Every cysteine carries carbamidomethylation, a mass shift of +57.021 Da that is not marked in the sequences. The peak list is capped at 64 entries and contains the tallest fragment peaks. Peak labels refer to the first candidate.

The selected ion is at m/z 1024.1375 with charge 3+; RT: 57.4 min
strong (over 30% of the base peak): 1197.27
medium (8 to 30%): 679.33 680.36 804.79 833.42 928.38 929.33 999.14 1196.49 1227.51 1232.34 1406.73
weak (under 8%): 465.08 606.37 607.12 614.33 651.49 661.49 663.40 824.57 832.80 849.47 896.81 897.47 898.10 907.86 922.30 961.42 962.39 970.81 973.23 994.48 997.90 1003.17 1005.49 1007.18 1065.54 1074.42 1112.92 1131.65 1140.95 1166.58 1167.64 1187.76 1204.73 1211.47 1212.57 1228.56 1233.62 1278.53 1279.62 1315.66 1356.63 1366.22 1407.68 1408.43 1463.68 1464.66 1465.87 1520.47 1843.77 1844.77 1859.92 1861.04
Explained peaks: 928.38 (y10+) | 1227.51 (y13+ +P[+15.9949]GE) | 614.33 (y13++) | 1356.63 (y14+ +E) | 804.79 (y17++ +PPG) | 832.80 (y18++ +G) | 896.81 (y19++ +Q) | 999.14 (y21++ +GF) | 1196.49 (y25++) | 1232.34 (y26++ +A) | 679.33 (b8+) | 849.47 (b10+ +P[+15.9949]G) | 1074.42 (b12+ +PQ) | 1131.65 (b13+ +G) | 1278.53 (b14+ +F) | 1406.73 (b15+ +Q) | 1463.68 (b16+ +G) | 1843.77 (b20+) | 961.42 (y20-H2O++) | 680.36 (b8+ iso1) | 929.33 (y10+ iso1) | 1228.56 (y13+ iso1) | 1279.62 (b14+ iso1) | 1407.68 (b15+ iso1) | 1464.66 (b16+ iso1) | 1844.77 (b20+ iso1)
Putative IDs:
  GLP[+15.9949]GPP[+15.9949]GAP[+15.9949]GPQGFQGPPGEP[+15.9949]GEPGGSGPM[+15.9949]GPR [unlikely, 25%]
  GLP[+15.9949]GPP[+15.9949]GAP[+15.9949]GPQGFQGPPGEP[+15.9949]GEPGGSGP[+15.9949]MGPR [unlikely, 15%]
  another sequence or form [possible, 60%]
Measured neutral mass: 3069.391 Da

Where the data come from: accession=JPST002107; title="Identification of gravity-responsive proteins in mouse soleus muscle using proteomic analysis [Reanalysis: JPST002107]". Species: Mus musculus. Protein digestion was performed with trypsin. Analysis was carried out on LTQ Orbitrap Elite. The fragment scans are low resolution (about ±0.5 m/z).